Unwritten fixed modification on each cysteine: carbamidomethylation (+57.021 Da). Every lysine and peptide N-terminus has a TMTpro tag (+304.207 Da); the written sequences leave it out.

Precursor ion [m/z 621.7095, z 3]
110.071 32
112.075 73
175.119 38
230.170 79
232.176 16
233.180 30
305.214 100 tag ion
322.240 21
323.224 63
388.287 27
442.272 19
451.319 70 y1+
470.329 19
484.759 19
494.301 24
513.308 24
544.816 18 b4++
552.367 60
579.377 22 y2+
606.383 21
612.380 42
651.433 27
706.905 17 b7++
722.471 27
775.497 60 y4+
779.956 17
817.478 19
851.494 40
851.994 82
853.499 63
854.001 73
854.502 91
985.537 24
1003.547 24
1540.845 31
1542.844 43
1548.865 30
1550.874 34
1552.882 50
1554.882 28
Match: STM(+31.99)KPVQK, 40%
Precursor neutral mass: 1862.107 Da

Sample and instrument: The origin of the sample is Homo sapiens. Digestion enzyme: trypsin. Mass spectrometer: Orbitrap Exploris 480. Fragmentation method: HCD.